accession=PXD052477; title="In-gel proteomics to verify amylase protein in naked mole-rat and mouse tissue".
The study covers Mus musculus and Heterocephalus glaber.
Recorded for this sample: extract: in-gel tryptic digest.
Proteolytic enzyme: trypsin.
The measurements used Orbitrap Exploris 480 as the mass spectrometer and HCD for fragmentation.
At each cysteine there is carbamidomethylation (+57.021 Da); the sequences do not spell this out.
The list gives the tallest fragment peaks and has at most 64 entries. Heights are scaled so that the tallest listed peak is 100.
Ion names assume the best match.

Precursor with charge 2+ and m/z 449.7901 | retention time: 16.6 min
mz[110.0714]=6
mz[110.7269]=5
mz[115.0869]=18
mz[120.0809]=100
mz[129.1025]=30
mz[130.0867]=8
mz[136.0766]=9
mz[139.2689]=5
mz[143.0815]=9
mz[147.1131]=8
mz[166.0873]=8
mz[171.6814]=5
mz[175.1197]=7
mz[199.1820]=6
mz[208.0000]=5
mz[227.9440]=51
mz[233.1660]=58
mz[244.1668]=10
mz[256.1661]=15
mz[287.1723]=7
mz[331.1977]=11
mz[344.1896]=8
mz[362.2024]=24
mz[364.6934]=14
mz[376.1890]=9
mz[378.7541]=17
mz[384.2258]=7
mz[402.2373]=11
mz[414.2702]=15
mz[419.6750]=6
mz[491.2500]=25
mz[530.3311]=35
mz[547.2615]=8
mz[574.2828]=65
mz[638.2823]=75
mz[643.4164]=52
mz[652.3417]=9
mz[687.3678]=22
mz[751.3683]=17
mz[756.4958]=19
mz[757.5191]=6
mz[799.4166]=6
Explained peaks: 147.11 (y1 +K); 244.17 (y2 +P); 331.20 (y3 +S); 402.24 (y4 +A); 530.33 (y5 +K); 643.42 (y6 +L); 756.50 (y7 +I); 378.75 (y7²⁺); 414.27 (y8²⁺ +A); 143.08 (b2 +AA); 256.17 (b3 +I); 129.10 (y1-H2O); 130.09 (y1-NH3); 384.23 (y4-H2O); 115.09 (a2); 287.17 (int. KAS)
Best match: AAILKASPK (50%); alternatively AAIIKASPK (50%)